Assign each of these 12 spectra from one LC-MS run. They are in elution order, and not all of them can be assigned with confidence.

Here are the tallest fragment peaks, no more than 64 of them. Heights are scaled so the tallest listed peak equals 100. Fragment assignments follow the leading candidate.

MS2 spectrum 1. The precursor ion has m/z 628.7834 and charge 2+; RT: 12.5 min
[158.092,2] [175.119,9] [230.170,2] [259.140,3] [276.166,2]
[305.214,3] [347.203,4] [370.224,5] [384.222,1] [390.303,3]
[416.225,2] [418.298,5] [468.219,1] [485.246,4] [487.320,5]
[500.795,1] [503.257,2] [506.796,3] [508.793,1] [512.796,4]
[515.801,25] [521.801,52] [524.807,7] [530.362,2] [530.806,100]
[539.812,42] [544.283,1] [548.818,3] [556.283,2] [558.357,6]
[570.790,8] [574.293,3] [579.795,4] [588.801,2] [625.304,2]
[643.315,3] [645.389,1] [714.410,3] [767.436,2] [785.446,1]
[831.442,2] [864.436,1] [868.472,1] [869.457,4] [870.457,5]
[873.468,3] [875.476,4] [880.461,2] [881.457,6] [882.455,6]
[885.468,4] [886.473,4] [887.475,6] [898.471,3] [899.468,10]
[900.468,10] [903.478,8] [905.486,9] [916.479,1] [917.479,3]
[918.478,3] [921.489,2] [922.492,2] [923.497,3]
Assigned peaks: 158.092 -> y1-17, 175.119 -> y1, 259.140 -> y2-17, 276.166 -> y2, 305.214 -> tag ion, 347.203 -> y3, 390.303 -> a1, 416.225 -> y4-98, 418.298 -> b1, 487.320 -> b2-98, 503.257 -> y5-98, 558.357 -> b3-98, 574.293 -> y6-98, 579.795 -> prec-98^2, 645.389 -> b4-98
Potential peptides:
1) [TMTpro]-IS[Phospho]ASS[Phospho]ATR	very likely
Modified residues: a TMTpro tag on the N-terminus, phosphorylation on S2 and phosphorylation on S5 | Explained intensity: 12% | Cleavages seen: 4 of 7 | Precursor neutral mass: 1255.552 Da

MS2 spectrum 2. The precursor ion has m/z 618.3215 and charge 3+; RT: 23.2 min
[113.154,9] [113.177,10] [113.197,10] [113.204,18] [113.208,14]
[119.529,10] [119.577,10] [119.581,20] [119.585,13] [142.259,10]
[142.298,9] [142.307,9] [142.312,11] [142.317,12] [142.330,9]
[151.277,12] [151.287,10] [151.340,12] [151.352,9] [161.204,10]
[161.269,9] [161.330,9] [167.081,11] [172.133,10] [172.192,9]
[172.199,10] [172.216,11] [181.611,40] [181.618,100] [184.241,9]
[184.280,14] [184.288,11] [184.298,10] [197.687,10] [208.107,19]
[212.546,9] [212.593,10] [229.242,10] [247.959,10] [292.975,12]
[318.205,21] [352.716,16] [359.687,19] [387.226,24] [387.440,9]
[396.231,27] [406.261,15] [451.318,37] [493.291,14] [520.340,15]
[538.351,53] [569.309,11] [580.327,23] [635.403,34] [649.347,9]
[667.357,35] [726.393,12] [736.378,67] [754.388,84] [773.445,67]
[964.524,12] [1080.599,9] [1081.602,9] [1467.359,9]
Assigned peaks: 318.205 -> y3^2, 352.716 -> y4-98^2, 396.231 -> y5-98^2, 406.261 -> b1, 451.318 -> y1, 493.291 -> b2, 520.340 -> y2-18, 538.351 -> y2, 580.327 -> b3, 635.403 -> y3, 649.347 -> b4-18, 667.357 -> b4, 726.393 -> a5, 736.378 -> b5-18, 754.388 -> b5, 964.524 -> b7
Potential peptides:
1) [TMTpro]-TSSSSPLSS[Phospho]PSK[TMTpro]	near certain
Modified residues: a TMTpro tag on the N-terminus, phosphorylation on S9 and a TMTpro tag on K12 | Explained intensity: 40% | Cleavages seen: 9 of 11 | Precursor neutral mass: 1851.943 Da

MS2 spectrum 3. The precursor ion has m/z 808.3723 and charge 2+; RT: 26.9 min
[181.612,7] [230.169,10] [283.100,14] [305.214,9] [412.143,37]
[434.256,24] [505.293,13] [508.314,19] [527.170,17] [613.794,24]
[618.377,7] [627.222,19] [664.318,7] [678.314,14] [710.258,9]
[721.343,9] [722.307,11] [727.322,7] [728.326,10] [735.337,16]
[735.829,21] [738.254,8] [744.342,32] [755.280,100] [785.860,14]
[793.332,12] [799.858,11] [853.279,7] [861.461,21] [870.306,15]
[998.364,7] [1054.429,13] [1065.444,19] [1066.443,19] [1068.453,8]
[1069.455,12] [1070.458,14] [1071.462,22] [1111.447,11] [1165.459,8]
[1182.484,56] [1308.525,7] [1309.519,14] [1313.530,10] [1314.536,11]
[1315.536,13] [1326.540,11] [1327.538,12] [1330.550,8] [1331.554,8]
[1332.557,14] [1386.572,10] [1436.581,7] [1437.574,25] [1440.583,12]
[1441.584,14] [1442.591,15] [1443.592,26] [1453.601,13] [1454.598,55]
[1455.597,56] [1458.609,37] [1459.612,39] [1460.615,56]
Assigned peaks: 305.214 -> tag ion, 434.256 -> b1, 505.293 -> b2, 618.377 -> b3, 799.858 -> prec-17^2, 998.364 -> y9, 1111.447 -> y10, 1165.459 -> y11-17, 1182.484 -> y11
Potential peptides:
1) [TMTpro]-EAINGS[Phospho]GNAENR	very likely
Modified residues: a TMTpro tag on the N-terminus and phosphorylation on S6 | Explained intensity: 12% | Cleavages seen: 3 of 11 | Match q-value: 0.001 | Precursor neutral mass: 1614.730 Da

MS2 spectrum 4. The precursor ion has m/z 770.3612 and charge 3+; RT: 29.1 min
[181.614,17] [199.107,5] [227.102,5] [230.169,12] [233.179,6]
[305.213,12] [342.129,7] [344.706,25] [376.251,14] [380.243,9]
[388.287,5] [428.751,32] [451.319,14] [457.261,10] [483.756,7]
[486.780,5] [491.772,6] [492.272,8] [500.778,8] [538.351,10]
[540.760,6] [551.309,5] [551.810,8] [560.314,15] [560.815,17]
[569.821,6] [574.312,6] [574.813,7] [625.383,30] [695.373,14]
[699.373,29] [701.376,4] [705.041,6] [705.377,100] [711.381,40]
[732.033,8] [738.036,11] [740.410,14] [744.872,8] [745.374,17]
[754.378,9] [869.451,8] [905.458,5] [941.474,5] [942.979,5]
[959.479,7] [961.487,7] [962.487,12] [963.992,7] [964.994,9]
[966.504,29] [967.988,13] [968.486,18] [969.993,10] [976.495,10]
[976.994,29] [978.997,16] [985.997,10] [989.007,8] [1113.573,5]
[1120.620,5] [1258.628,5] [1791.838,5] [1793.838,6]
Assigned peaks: 305.213 -> tag ion, 344.706 -> b4-98^2, 376.251 -> b1, 451.319 -> y1, 483.756 -> y6^2, 538.351 -> y2, 625.383 -> y3, 740.410 -> y4, 869.451 -> y5, 966.504 -> y6, 1113.573 -> y7
Potential peptides:
1) [TMTpro]-ASS[Phospho]RVS[Phospho]GSFPEDSSK[TMTpro]	long shot
2) [TMTpro]-ASS[Phospho]RVSGS[Phospho]FPEDSSK[TMTpro]	long shot
3) [TMTpro]-AS[Phospho]SRVS[Phospho]GSFPEDSSK[TMTpro]	long shot
4) [TMTpro]-AS[Phospho]SRVSGS[Phospho]FPEDSSK[TMTpro]	long shot
The peaks do not settle the modification site.
Precursor neutral mass: 2308.062 Da

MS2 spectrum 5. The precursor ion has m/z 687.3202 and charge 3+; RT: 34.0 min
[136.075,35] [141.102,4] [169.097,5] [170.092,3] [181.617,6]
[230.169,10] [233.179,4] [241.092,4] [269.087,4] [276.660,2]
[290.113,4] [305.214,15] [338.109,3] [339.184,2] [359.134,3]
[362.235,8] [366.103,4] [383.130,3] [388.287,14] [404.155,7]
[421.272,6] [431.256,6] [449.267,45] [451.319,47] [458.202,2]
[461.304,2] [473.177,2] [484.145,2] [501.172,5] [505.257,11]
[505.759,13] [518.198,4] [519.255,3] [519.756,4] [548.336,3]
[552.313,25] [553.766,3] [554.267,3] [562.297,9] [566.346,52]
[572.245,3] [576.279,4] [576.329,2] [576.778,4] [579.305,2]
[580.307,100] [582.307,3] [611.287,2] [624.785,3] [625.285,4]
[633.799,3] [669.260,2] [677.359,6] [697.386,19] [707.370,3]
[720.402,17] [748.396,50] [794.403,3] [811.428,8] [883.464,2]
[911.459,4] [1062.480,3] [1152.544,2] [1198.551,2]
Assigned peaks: 136.075 -> imm Y, 141.102 -> int(PA-28), 169.097 -> int(PA), 305.214 -> tag ion, 362.235 -> b1, 421.272 -> a2, 431.256 -> b2-18, 449.267 -> b2, 451.319 -> y1, 548.336 -> y2-18, 552.313 -> a3, 562.297 -> b3-18, 566.346 -> y2, 580.307 -> b3, 677.359 -> b4, 697.386 -> y3, 720.402 -> a5, 748.396 -> b5, 794.403 -> y4-17, 811.428 -> y4, 883.464 -> a6, 911.459 -> b6
Potential peptides:
1) [TMTpro]-GSMPAYS[Phospho]GNNMDK[TMTpro]	near certain
Modified residues: a TMTpro tag on the N-terminus, phosphorylation on S7 and a TMTpro tag on K13 | Explained intensity: 73% | Cleavages seen: 10 of 12 | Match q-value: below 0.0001 | Precursor neutral mass: 2058.939 Da

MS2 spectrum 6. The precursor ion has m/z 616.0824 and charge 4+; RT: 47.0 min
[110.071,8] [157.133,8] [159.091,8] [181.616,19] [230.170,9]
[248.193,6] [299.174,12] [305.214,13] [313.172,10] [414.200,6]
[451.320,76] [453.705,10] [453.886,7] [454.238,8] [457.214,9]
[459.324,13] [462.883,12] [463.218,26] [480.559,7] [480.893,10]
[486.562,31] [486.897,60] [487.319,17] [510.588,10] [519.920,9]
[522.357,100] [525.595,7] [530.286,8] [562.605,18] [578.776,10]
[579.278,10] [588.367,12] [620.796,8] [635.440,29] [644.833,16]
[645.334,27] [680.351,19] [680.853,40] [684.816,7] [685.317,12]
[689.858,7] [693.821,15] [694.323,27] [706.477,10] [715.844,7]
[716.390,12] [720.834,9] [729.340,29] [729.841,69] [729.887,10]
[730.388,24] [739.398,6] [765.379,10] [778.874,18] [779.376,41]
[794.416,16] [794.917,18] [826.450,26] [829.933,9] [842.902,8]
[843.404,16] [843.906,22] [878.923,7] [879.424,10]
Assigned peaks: 110.071 -> imm H, 305.214 -> tag ion, 451.320 -> y1, 453.705 -> b4^2, 462.883 -> b8^3, 486.562 -> b9^3, 522.357 -> y2, 578.776 -> b6^2, 579.278 -> b6^2 isotope, 635.440 -> y3, 644.833 -> b8-98^2, 680.351 -> b9-98^2, 684.816 -> b8-18^2, 685.317 -> b8-18^2 isotope, 693.821 -> b8^2, 706.477 -> y4, 729.340 -> b9^2, 729.887 -> b10-98^2, 778.874 -> b10^2, 842.902 -> b11^2
Potential peptides:
1) [TMTpro]-YRS[Phospho]DIHTEAVQAALAK[TMTpro]	very likely
2) [TMTpro]-YRSDIHT[Phospho]EAVQAALAK[TMTpro]	long shot
The peaks do not settle the modification site.
Modified residues: a TMTpro tag on the N-terminus, phosphorylation on S3 and a TMTpro tag on K16 | Explained intensity: 38% | Cleavages seen: 10 of 15 | Precursor neutral mass: 2460.300 Da

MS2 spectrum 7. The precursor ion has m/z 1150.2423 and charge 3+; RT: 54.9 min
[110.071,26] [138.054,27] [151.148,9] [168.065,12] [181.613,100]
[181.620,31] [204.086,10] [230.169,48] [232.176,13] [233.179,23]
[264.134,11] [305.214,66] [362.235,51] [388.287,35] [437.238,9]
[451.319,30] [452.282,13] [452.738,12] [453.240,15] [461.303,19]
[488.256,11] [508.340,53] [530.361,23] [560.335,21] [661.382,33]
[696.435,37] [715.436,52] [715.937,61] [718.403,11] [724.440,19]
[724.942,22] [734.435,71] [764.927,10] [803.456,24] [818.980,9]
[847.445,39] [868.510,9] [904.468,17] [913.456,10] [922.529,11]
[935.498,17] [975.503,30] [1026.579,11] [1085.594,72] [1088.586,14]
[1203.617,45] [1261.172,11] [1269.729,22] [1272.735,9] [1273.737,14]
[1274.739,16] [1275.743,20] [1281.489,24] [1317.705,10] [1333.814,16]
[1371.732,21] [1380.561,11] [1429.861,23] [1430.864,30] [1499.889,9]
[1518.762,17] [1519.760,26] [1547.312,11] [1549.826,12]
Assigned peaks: 110.071 -> imm H, 305.214 -> tag ion, 362.235 -> b1, 451.319 -> y1, 508.340 -> y2, 560.335 -> b3, 661.382 -> b4, 715.436 -> y8-98^2, 715.937 -> y8-98^2 isotope, 718.403 -> b5, 734.435 -> y4, 803.456 -> y5-98, 847.445 -> b6, 904.468 -> b7, 975.503 -> b8, 1088.586 -> b9, 1203.617 -> b10, 1429.861 -> y8-98, 1430.864 -> y8-98 isotope, 1518.762 -> b13, 1519.760 -> b13 isotope
Potential peptides:
1) [TMTpro]-GPTTGEGALDLSDVHS[Phospho]PPK[TMTpro]S[Phospho]PEGK[TMTpro]	near certain
Modified residues: a TMTpro tag on the N-terminus, phosphorylation on S16, a TMTpro tag on K19, phosphorylation on S20 and a TMTpro tag on K24 | Explained intensity: 46% | Cleavages seen: 13 of 23 | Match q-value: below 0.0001 | Precursor neutral mass: 3447.705 Da

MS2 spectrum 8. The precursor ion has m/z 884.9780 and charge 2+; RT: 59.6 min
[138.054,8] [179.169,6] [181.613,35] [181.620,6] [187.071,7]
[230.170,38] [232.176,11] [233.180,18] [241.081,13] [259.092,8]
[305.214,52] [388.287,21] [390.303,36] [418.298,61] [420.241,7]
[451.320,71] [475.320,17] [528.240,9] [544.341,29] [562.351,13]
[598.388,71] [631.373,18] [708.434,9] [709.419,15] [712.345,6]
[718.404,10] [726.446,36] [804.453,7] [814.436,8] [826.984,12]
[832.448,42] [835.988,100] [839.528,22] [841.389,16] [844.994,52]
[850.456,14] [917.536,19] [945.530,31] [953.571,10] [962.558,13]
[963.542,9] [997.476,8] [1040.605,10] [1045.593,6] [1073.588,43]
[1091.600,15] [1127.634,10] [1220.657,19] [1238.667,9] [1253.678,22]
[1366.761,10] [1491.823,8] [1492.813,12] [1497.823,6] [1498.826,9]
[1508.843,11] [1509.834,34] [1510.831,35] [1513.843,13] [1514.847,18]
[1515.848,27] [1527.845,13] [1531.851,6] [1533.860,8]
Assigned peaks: 305.214 -> tag ion, 390.303 -> a1, 418.298 -> b1, 451.320 -> y1, 475.320 -> b2, 544.341 -> b3-98, 598.388 -> y2, 631.373 -> b4-98, 708.434 -> y3-18, 709.419 -> y3-17, 718.404 -> b5-98, 726.446 -> y3, 832.448 -> b6-98, 835.988 -> prec-98^2, 839.528 -> y4, 945.530 -> b7-98, 953.571 -> y5, 1040.605 -> y6, 1073.588 -> b8-98, 1127.634 -> y7, 1220.657 -> b9-98, 1253.678 -> y9-98
Potential peptides:
1) [TMTpro]-LGS[Phospho]SSNLQFK[TMTpro]	toss-up
2) [TMTpro]-LGSS[Phospho]SNLQFK[TMTpro]	toss-up
The peaks do not settle the modification site.
Precursor neutral mass: 1767.941 Da

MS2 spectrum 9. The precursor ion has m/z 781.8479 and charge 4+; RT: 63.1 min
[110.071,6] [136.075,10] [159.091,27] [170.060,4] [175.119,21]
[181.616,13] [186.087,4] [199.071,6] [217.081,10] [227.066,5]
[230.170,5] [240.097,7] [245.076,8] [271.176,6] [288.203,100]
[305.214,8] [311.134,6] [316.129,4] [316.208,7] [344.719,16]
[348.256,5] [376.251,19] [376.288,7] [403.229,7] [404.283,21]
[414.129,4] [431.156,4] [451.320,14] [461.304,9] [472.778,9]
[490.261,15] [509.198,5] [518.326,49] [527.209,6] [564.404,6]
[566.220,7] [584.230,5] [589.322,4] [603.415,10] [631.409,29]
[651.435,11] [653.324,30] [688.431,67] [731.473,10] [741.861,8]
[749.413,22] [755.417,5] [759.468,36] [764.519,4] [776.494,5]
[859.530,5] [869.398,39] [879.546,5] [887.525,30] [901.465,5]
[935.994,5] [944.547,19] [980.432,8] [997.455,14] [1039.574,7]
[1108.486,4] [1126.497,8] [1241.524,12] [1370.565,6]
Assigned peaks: 136.075 -> imm Y, 159.091 -> imm W, 175.119 -> y1, 186.087 -> int(QG), 199.071 -> int(SE-18), 217.081 -> int(SE), 227.066 -> int(ED-18), 245.076 -> int(ED), 271.176 -> y2-17, 288.203 -> y2, 305.214 -> tag ion, 316.129 -> int(EW), 376.288 -> a1, 403.229 -> y3, 404.283 -> b1, 431.156 -> int(WED), 461.304 -> b2, 490.261 -> y4, 518.326 -> b3, 603.415 -> a4, 631.409 -> b4, 653.324 -> y5, 688.431 -> b5, 731.473 -> a6, 759.468 -> b6, 859.530 -> a7, 869.398 -> y7, 887.525 -> b7, 944.547 -> b8, 980.432 -> y8-17, 997.455 -> y8, 1108.486 -> y9-18, 1126.497 -> y9, 1241.524 -> y10, 1370.565 -> y11
Potential peptides:
1) [TMTpro]-VGGLGAQGPS[Phospho]GSSEWEDEQSEYSDIR	long shot
2) [TMTpro]-VGGLGAQGPSGS[Phospho]SEWEDEQSEYSDIR	long shot
3) [TMTpro]-VGGLGAQGPSGSS[Phospho]EWEDEQSEYSDIR	long shot
The peaks do not settle the modification site.
Precursor neutral mass: 3123.362 Da

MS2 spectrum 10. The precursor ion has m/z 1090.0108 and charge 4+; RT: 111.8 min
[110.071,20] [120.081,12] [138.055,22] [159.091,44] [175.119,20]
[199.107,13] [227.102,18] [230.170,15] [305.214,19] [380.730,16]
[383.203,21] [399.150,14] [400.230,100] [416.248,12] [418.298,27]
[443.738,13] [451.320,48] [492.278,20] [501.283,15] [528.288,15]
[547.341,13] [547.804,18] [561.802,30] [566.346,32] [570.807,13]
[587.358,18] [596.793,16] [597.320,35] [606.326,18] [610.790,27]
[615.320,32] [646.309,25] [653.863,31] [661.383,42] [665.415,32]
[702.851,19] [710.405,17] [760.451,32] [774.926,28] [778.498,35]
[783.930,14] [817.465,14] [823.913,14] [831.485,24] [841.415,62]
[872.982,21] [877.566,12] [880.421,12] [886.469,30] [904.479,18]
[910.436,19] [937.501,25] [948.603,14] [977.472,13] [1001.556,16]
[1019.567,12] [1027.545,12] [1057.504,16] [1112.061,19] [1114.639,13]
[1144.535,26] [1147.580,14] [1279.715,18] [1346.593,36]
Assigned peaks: 110.071 -> imm H, 120.081 -> imm F, 159.091 -> imm W, 175.119 -> y1, 199.107 -> int(PT), 227.102 -> int(EP), 305.214 -> tag ion, 383.203 -> y4-17, 399.150 -> int(PEGD), 400.230 -> y4, 418.298 -> b1, 528.288 -> y5, 547.341 -> b2, 615.320 -> y6, 661.383 -> b3, 760.451 -> b4, 831.485 -> b5, 841.415 -> y8, 872.982 -> b13^2, 910.436 -> y9-98, 937.501 -> b14^2, 1001.556 -> b7-18, 1019.567 -> b7, 1027.545 -> b16-18^2, 1057.504 -> y10-98, 1114.639 -> b8-18, 1144.535 -> y11-98, 1279.715 -> b9, 1346.593 -> y13-98
Potential peptides:
1) [TMTpro]-IENVATSIFVTHQEPTPEGDGSWISDSFS[Phospho]PESQPGAR	near certain
Modified residues: a TMTpro tag on the N-terminus and phosphorylation on S29 | Explained intensity: 50% | Cleavages seen: 14 of 36 | Precursor neutral mass: 4356.014 Da

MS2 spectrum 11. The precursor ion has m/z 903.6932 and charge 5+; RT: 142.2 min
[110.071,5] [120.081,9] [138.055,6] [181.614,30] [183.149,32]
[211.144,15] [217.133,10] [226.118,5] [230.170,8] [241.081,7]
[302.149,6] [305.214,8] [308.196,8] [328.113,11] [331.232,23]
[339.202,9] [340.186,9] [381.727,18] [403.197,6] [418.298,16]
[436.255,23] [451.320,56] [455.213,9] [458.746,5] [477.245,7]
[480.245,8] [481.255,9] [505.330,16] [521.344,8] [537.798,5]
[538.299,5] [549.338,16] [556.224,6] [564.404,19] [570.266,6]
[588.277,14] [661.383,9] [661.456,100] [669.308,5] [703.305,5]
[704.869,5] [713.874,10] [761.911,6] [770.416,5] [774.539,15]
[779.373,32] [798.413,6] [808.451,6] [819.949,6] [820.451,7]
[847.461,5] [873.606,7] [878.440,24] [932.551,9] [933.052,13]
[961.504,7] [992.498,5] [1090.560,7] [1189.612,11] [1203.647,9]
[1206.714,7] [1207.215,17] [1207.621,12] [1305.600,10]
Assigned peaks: 110.071 -> imm H, 120.081 -> imm F, 302.149 -> int(PFG), 305.214 -> tag ion, 308.196 -> int(PLP), 331.232 -> y3^2, 339.202 -> int(QPL), 403.197 -> int(PFGT), 418.298 -> b1, 436.255 -> int(QPLP), 451.320 -> y1, 505.330 -> b2, 549.338 -> int(PPLQI), 564.404 -> y2, 588.277 -> int(PFGTGQ), 661.383 -> b4-98, 661.456 -> y3, 774.539 -> y4, 808.451 -> b5-98, 873.606 -> y5, 932.551 -> y14^2, 933.052 -> y14^2 isotope, 1206.714 -> y19^2, 1207.215 -> y19^2 isotope, 1207.621 -> b9-98, 1305.600 -> b9
Potential peptides:
1) [TMTpro]-LSSS[Phospho]FGNLDPFGTGQPLPPLQIPQQTAQHSIVLPLK[TMTpro]	toss-up
2) [TMTpro]-LSS[Phospho]SFGNLDPFGTGQPLPPLQIPQQTAQHSIVLPLK[TMTpro]	toss-up
The peaks do not settle the modification site.
Precursor neutral mass: 4513.430 Da

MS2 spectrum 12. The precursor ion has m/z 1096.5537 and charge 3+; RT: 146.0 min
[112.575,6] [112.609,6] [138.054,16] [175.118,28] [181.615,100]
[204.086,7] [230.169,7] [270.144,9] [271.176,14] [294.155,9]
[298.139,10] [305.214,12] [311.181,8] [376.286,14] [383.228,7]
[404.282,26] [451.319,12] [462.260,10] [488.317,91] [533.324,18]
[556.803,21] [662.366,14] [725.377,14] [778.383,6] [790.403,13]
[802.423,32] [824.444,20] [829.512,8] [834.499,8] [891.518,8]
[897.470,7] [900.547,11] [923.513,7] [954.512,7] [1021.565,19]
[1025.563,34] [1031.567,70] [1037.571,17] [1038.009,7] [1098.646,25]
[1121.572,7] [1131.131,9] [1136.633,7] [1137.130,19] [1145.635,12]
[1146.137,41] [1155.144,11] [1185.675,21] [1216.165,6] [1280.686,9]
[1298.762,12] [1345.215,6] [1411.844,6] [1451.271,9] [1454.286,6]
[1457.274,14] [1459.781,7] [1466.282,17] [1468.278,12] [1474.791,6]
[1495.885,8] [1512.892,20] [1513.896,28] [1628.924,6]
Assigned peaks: 175.118 -> y1, 270.144 -> int(PTA), 271.176 -> y2-17, 305.214 -> tag ion, 311.181 -> int(PGR), 376.286 -> a1, 383.228 -> int(PTAL), 404.282 -> b1, 488.317 -> y4, 533.324 -> b2, 556.803 -> b8-98^2, 662.366 -> b3, 802.423 -> b5-98, 829.512 -> y7, 900.547 -> y8, 1098.646 -> y10, 1145.635 -> y22-98^2, 1185.675 -> y11, 1298.762 -> y12, 1411.844 -> y13, 1512.892 -> y14, 1513.896 -> y14 isotope
Potential peptides:
1) [TMTpro]-VEEAS[Phospho]PGRPSS[Phospho]VDTLLSPTALIDSILR	toss-up
2) [TMTpro]-VEEAS[Phospho]PGRPS[Phospho]SVDTLLSPTALIDSILR	toss-up
The peaks do not settle the modification site.
Precursor neutral mass: 3286.639 Da
Likely co-fragmented peptide: [TMTpro]-SADFVVESIGSEVGSLGFAIEGPSQAK[TMTpro] [z=3] - 451.319 -> y1, 725.377 -> b4, 824.444 -> b5, 834.499 -> y5, 891.518 -> y6, 923.513 -> b6

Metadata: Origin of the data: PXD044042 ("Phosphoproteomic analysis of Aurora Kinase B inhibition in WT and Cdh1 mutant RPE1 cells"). Source species: Homo sapiens. Conditions of this sample: strain: RPE1; material: cells; tmt mix: wild type and Cdh1 mutant, barasertib and untreated. Protease used: trypsin. Measured on Orbitrap Eclipse (HCD).